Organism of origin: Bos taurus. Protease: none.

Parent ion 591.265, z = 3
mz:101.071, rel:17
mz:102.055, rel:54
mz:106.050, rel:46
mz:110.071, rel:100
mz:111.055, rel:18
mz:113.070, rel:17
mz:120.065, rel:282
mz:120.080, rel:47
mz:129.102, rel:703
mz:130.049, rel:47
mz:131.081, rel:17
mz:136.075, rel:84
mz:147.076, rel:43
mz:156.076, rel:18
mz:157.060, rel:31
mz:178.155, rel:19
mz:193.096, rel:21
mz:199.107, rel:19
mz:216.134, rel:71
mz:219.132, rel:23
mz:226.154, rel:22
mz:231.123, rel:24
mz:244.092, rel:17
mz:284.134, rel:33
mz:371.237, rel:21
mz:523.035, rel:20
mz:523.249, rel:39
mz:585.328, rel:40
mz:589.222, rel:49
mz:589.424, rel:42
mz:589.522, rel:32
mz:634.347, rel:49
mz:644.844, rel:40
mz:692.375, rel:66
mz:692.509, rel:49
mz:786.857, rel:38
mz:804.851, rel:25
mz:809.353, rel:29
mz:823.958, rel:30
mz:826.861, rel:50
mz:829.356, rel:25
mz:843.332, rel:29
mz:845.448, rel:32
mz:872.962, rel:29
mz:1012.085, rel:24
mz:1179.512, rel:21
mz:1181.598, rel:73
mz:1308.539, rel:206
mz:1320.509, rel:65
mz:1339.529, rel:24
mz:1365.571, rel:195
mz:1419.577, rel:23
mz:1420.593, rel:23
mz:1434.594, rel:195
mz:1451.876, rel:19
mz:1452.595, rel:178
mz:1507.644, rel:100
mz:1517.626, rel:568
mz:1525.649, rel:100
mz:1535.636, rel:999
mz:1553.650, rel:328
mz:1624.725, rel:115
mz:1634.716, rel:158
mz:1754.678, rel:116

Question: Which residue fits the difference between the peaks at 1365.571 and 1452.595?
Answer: The match is serine (S): gap 87.024, residue mass 87.032.

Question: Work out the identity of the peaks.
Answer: y_1+ = 120.065; y_2+ = 219.132; b_2+ = 216.134; b_5+ = 523.249; b_11+ = 1179.512; b_12+ = 1308.539; b_13+ = 1365.571; b_14+ = 1452.595; b_15+ = 1553.650; b_16++ = 826.861; y_1-H2O+ = 102.055; b_2-NH3+ = 199.107; b_14-H2O+ = 1434.594; b_15-H2O+ = 1535.636; b_16-H2O+ = 1634.716; a_15+ = 1525.649; imm(H) = 110.071; imm(Y) = 136.075

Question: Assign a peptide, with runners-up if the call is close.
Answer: SKGSYSCEVTHEGSTVT [99%]

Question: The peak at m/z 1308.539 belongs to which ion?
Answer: The annotation at m/z 1308.539 is b_12+, which stands for the first 12 residues (SKGSYSCEVTHE), charge 1+.

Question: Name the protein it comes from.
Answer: Ig-like domain-containing protein (A5PK72), residues 211 to 227; the same sequence is also encoded elsewhere (other genes: 10).